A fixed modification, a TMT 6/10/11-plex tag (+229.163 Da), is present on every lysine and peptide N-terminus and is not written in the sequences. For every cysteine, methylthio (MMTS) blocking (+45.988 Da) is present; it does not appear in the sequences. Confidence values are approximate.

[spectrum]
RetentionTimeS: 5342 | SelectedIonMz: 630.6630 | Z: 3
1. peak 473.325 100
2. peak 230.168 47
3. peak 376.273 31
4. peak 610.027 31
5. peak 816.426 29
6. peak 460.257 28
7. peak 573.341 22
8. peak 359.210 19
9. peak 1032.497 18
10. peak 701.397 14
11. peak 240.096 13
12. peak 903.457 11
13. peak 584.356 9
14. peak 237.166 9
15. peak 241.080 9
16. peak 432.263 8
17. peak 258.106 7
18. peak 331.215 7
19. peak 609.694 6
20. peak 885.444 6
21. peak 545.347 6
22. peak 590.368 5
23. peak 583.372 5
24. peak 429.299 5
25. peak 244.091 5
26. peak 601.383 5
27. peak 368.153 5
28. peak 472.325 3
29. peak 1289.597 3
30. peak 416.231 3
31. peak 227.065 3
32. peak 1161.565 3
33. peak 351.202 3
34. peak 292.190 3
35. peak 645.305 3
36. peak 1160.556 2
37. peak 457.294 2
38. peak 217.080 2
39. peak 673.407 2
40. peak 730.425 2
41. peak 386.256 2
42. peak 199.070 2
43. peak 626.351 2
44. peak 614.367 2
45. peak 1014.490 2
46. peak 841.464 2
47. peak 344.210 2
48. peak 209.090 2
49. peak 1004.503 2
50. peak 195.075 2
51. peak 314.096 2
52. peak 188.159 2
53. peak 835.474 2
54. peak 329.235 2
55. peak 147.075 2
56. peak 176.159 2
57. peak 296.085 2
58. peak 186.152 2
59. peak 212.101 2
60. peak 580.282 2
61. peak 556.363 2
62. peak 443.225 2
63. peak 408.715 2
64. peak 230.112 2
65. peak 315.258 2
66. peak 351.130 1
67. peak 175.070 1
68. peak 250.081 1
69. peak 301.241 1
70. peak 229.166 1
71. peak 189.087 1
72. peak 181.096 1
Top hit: ETLQDSEQEQPK
Est. probability: 99%
PTMs: only the fixed ones
Molecular formula: C74[13C]8H134N18[15N]2O30
Theoretical neutral mass: 1888.9784 Da
Error: -5.9 ppm
Explained intensity: 77%
Order not fixed by the main ion series: none
Peak identities: 376.273 (y1 +K), 473.325 (y2 +P), 237.166 (y2++), 601.383 (y3 +Q), 730.425 (y4 +E), 359.210 (b1 +E), 460.257 (b2 +T), 573.341 (b3 +L), 701.397 (b4 +Q), 816.426 (b5 +D), 903.457 (b6 +S), 1032.497 (b7 +E), 1160.556 (b8 +Q), 1289.597 (b9 +E), 583.372 (y3-H2O), 584.356 (y3-NH3), 841.464 (y5-NH3), 885.444 (b6-H2O), 1014.490 (b7-H2O), 331.215 (a1), 432.263 (a2), 545.347 (a3), 673.407 (a4), 1004.503 (a7), 189.087 (SE-CO internal), 199.070 (SE-H2O internal), 217.080 (SE internal), 230.112 (EQ-CO internal), 240.096 (EQ-H2O internal), 244.091 (QD internal), 258.106 (EQ internal), 230.168 (tag ion), 1161.565 (b8 isotope)

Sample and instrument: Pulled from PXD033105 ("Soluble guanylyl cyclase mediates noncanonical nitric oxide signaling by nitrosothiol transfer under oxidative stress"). The study covers Mus musculus and Rattus norvegicus. Proteins digested with trypsin, TMT 10-plex labelled, pooled, high-pH RP fractionated; biotinylated (formerly S-nitrosated) peptides enriched by avidin affinity; nano-LC C18 on Orbitrap, data-dependent CID MS/MS. The peptides come from proteins digested with trypsin. Instrument for these spectra: Q Exactive HF.